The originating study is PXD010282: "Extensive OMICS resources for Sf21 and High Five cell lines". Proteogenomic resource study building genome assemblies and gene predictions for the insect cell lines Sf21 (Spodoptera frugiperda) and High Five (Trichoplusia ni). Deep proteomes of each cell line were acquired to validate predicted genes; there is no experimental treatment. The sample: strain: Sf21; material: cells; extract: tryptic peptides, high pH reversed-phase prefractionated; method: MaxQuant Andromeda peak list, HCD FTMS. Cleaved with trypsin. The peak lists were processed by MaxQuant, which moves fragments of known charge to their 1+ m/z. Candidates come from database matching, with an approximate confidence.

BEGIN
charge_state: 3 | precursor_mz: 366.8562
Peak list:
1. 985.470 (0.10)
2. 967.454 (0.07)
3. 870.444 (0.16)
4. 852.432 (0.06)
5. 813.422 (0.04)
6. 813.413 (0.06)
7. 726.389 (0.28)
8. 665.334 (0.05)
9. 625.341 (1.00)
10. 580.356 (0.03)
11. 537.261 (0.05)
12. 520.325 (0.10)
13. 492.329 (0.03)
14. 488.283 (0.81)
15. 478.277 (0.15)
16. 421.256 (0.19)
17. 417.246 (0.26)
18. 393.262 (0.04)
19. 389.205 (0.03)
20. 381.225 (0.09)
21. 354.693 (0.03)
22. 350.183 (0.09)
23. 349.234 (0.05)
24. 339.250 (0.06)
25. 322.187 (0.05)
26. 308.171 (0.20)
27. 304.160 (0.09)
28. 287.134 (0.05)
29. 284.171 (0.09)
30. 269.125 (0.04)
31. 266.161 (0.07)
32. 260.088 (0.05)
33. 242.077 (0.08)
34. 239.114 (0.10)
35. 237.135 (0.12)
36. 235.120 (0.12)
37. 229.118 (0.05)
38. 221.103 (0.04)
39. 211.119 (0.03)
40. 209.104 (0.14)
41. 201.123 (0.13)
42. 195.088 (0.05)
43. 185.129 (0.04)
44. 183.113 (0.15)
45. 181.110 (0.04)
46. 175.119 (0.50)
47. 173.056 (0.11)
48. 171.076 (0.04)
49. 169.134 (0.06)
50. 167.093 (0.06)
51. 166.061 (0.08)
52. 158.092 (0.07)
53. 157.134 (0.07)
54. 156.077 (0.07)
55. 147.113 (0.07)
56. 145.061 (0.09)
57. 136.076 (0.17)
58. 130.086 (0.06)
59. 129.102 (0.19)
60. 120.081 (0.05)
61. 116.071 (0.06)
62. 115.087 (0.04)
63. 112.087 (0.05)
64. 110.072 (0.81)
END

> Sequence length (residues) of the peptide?
The peptide has 10 residues.

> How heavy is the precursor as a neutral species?
Subtract 1.00728 from the m/z and multiply the result by 3: 1097.547 Da.

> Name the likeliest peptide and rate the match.
LDGSTHALER [secure, 99%]

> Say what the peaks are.
625.341 = y5, 110.072 = immonium H, 488.283 = y4, 175.119 = y1, 726.389 = y6, 417.246 = y3, 870.444 = y8, 209.104 = internal HA, 201.123 = a2, 173.056 = internal DG, 239.114 = internal TH, 985.470 = y9, 145.061 = internal GS, 304.160 = y2, 242.077 = internal DGS-H2O, 157.134 = internal AL-CO, 158.092 = y1-NH3, 967.454 = y9-H2O, 852.432 = y8-H2O, 229.118 = b2, 260.088 = internal DGS, 112.087 = immonium R-NH3, 287.134 = y2-NH3, 322.187 = internal HAL, 813.422 = y7, 185.129 = internal AL, 181.110 = internal HA-CO, 221.103 = internal TH-H2O, 211.119 = internal TH-CO, 354.693 = y6-H2O^2+